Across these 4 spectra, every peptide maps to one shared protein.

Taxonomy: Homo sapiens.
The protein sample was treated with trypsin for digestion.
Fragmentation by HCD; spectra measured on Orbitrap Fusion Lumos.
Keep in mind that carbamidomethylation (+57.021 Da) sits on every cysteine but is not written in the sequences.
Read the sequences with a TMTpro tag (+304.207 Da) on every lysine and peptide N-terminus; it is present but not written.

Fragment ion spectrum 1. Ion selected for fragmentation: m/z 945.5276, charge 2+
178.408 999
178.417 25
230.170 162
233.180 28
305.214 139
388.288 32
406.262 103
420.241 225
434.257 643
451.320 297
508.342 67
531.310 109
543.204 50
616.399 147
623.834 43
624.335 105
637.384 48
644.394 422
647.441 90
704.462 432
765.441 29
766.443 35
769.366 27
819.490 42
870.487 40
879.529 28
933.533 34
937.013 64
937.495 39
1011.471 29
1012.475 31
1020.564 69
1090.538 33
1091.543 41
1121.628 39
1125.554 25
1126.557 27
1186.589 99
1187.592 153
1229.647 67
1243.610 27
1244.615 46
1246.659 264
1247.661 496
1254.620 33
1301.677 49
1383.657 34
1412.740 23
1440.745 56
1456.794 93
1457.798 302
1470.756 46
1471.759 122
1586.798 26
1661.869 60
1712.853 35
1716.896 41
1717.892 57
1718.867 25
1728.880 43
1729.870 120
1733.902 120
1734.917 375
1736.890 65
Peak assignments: {"451.320": "y1 +K", "647.441": "y3 +PV", "704.462": "y4 +G", "819.490": "y5 +D", "933.533": "y6 +N", "1020.564": "y7 +S", "1246.659": "y9 +PE", "623.834": "y9++", "1456.794": "y11 +PI", "434.257": "b1 +E", "531.310": "b2 +P", "644.394": "b3 +I", "870.487": "b5 +PE", "1186.589": "b8 +SND", "1243.610": "b9 +G", "406.262": "a1", "616.399": "a3", "937.013": "p-NH3++", "543.204": "internal PESND", "305.214": "cleaved tag"}
First choice: EPIPESNDGPVK (high, 99%)

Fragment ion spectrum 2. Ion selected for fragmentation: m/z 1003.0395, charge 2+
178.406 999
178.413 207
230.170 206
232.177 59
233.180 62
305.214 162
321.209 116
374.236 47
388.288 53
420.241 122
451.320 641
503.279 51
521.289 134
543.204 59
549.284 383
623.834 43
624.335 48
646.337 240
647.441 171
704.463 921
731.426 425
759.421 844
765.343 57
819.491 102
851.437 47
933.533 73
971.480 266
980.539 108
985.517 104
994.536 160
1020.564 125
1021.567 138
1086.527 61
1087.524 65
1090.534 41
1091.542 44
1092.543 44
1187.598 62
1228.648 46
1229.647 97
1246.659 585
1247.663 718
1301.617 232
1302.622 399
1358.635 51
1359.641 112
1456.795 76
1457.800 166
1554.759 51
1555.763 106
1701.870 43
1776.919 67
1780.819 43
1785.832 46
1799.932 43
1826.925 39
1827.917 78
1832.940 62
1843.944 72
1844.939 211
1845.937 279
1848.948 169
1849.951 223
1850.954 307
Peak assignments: {"451.320": "y1 +K", "647.441": "y3 +PV", "704.463": "y4 +G", "819.491": "y5 +D", "933.533": "y6 +N", "1020.564": "y7 +S", "1246.659": "y9 +PE", "623.834": "y9++", "1456.795": "y11 +PI", "420.241": "b1 +S[Formyl]", "549.284": "b2 +E", "646.337": "b3 +P", "759.421": "b4 +I", "985.517": "b6 +PE", "1301.617": "b9 +SND", "1358.635": "b10 +G", "1554.759": "b12 +PV", "1228.648": "y9-H2O", "521.289": "a2", "731.426": "a4", "994.536": "p-NH3++", "543.204": "internal PESND", "305.214": "cleaved tag", "624.335": "y9++ 13C", "1021.567": "y7 13C", "1247.663": "y9 13C"}
First choice: S[Formyl]EPIPESNDGPVK (fairly high, 90%)

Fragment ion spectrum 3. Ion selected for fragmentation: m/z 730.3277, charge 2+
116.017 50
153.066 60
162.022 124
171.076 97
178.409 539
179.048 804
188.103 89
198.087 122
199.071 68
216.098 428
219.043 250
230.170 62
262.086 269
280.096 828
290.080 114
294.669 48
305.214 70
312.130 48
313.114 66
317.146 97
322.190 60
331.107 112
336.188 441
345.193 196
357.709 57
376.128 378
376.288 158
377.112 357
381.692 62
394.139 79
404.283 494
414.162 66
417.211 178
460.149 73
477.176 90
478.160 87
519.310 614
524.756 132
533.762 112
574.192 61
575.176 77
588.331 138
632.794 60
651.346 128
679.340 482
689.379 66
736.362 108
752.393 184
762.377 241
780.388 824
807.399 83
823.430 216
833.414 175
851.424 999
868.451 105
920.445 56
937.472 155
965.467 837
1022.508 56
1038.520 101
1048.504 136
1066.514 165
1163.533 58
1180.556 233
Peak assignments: {"179.048": "y1 +C", "280.096": "y2 +T", "394.139": "y3 +N", "404.283": "b1 +V", "519.310": "b2 +D", "679.340": "b3 +C", "780.388": "b4 +T", "851.424": "b5 +A", "965.467": "b6 +N", "1066.514": "b7 +T", "1180.556": "b8 +N", "262.086": "y2-H2O", "376.128": "y3-H2O", "377.112": "y3-NH3", "477.176": "y4-H2O", "478.160": "y4-NH3", "762.377": "b4-H2O", "833.414": "b5-H2O", "1048.504": "b7-H2O", "1163.533": "b8-NH3", "376.288": "a1", "651.346": "a3", "752.393": "a4", "823.430": "a5", "937.472": "a6", "1038.520": "a7", "188.103": "internal NT-CO", "198.087": "internal NT-H2O", "216.098": "internal NT", "317.146": "internal TNT", "305.214": "cleaved tag"}
First choice: VDCTANTNTC (high, 99%)

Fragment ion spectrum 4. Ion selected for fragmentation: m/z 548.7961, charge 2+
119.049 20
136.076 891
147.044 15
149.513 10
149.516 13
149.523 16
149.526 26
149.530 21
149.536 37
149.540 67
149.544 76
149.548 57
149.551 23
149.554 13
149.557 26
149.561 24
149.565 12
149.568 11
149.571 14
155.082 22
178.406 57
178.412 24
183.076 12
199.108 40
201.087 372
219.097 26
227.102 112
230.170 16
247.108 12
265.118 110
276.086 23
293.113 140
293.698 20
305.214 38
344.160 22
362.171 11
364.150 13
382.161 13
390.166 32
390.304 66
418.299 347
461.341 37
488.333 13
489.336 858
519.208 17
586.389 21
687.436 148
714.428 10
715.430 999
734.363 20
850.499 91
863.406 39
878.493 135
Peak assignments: {"219.097": "y2 +EA", "382.161": "y3 +Y", "418.299": "b1 +L", "489.336": "b2 +A", "586.389": "b3 +P", "715.430": "b4 +E", "878.493": "b5 +Y", "201.087": "y2-H2O", "364.150": "y3-H2O", "390.304": "a1", "461.341": "a2", "687.436": "a4", "850.499": "a5", "199.108": "internal PE-CO", "227.102": "internal PE", "265.118": "internal EY-CO", "293.113": "internal EY", "390.166": "internal PEY", "519.208": "internal PEYE", "136.076": "imm(Y)", "305.214": "cleaved tag"}
First choice: LAPEYEA (fairly high, 90%)

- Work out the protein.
  Protein disulfide-isomerase A3 (PDIA3, P30101).

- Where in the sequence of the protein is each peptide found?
  LAPEYEA (63-69), VDCTANTNTC (83-92), SEPIPESNDGPVK (367-379), EPIPESNDGPVK (368-379).

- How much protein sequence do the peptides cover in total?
  Sequence coverage: 30/505 residues, 6%.